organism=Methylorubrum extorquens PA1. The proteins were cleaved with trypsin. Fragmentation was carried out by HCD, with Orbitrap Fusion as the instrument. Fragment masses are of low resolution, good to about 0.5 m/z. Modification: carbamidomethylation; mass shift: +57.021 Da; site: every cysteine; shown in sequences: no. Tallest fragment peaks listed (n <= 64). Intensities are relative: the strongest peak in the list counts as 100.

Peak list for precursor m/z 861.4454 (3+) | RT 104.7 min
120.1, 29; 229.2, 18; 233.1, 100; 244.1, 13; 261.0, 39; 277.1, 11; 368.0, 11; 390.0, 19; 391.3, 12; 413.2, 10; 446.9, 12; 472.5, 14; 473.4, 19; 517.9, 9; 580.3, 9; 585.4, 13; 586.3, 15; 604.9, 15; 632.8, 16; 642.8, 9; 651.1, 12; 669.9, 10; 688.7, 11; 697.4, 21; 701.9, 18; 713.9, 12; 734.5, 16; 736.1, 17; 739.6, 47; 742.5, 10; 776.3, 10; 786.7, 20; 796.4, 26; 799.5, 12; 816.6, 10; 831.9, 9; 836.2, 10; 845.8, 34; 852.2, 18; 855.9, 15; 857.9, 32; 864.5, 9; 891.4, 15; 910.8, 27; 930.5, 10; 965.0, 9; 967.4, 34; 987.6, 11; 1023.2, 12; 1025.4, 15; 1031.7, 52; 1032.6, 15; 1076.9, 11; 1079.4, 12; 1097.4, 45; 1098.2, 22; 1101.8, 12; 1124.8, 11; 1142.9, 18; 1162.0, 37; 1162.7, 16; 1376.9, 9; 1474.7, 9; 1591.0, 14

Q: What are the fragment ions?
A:
473.4,y4
586.3,y5 +L
786.7,y7 +LS
857.9,y8 +A
1101.8,y10 +DE
1376.9,y12 +FQ
739.6,y13^2+ +T
1591.0,y14 +L
967.4,y17^2+ +NVE
1031.7,y18^2+ +E
1097.4,y19^2+ +M
1162.0,y20^2+ +E
261.0,b2 +LF
390.0,b3 +E
233.1,a2
120.1,Imm-F

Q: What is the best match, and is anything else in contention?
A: LFEMENVELTFQDEALSLVARK, confident, 99%

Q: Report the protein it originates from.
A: ATP-dependent Clp protease ATP-binding subunit ClpX (clpX, A9W5F6), residues 337 to 358.

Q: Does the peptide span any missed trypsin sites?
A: n = 1; after R21.